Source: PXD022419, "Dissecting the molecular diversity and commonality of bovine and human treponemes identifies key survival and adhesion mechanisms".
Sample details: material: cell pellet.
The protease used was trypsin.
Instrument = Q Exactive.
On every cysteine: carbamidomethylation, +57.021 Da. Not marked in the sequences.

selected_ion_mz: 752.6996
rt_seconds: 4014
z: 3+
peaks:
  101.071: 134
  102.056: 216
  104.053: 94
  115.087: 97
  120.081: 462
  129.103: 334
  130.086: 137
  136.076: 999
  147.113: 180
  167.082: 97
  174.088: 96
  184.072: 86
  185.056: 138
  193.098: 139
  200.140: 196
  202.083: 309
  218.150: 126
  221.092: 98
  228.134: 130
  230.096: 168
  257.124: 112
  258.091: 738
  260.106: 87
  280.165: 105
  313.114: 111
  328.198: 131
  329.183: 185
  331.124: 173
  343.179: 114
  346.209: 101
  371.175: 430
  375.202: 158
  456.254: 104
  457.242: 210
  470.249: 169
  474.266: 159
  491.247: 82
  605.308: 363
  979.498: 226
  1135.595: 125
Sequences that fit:
- NSEPCIVTGYGVNLFMQQAK 0.90
Calculated mass: 2255.0715 Da; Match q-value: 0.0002; Protein: Universal bacterial protein YeaZ (yeaZ, A0A0B7GSZ8); Residues: 148-167; Observed mass: 2255.077 Da
Labelled peaks: imm Y = 136.076; int(PC) = 258.091; imm F = 120.081; int(PCI) = 371.175; y5 = 605.308; y1-18 = 129.103; b2 = 202.083; y8 = 979.498; imm E = 102.056; y4-17 = 457.242; y2-18 = 200.140; y3-17 = 329.183; y1 = 147.113; b3 = 331.124; int(PC-28) = 230.096; y4 = 474.266; int(NLF) = 375.202; int(GY-28) = 193.098; b2-17 = 185.056; y1-17 = 130.086; imm Q = 101.071; y3-18 = 328.198; int(NL) = 228.134; y2 = 218.150; y10 = 1135.595; int(QQ) = 257.124; b3-18 = 313.114; y4-18 = 456.254; y3 = 346.209; int(GY) = 221.092; a2 = 174.088; imm M = 104.053; int(MQ) = 260.106; b2-18 = 184.072